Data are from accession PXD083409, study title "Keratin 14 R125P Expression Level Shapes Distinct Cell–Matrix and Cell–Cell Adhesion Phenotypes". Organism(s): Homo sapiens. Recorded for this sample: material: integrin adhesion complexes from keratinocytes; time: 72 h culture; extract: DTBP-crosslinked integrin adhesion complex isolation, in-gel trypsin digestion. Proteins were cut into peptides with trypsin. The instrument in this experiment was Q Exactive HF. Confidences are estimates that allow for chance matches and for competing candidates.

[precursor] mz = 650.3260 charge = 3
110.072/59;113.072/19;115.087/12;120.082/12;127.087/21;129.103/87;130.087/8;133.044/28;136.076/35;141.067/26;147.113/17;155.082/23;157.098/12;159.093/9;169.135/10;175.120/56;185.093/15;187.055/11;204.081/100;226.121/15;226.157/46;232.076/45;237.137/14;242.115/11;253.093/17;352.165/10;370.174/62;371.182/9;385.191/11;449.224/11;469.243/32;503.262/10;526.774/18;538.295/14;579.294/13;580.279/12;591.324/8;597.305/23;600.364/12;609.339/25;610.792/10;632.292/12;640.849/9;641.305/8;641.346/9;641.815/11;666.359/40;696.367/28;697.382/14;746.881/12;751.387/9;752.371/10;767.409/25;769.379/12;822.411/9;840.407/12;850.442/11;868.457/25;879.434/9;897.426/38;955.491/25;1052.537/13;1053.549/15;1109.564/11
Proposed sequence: C[+57.0215]APKPGASAGPSTAVQVHDV [high]
Modifications: carbamidomethylation on C1 | Chemical formula: C82H133N25O28S | Calculated mass: 1947.9473 Da | Intensity explained: 61% | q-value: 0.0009 | Neutral mass: 1947.956 Da | Cleavage: one end was not made by the enzyme
Explained peaks: 370.17 (y3 +HDV), 469.24 (y4 +V), 597.31 (y5 +Q), 696.37 (y6 +V), 767.41 (y7 +A), 868.46 (y8 +T), 955.49 (y9 +S), 1052.54 (y10 +P), 526.77 (y10++), 1109.56 (y11 +G), 746.88 (y16++), 232.08 (b2 +C[+57.0215]A), 769.38 (b8), 385.19 (b8++), 840.41 (b9 +A), 897.43 (b10 +G), 449.22 (b10++), 352.17 (y3-H2O), 226.12 (y4-H2O++), 579.29 (y5-H2O), 580.28 (y5-NH3), 850.44 (y8-H2O), 133.04 (a1), 204.08 (a2), 127.09 (int PG-CO), 155.08 (int PG), 157.10 (int PS-CO), 185.09 (int PS), 226.16 (int PK), 237.14 (int VH), 242.12 (int GPS), 253.09 (int HD), 110.07 (H immonium), 1053.55 (y10 M+1)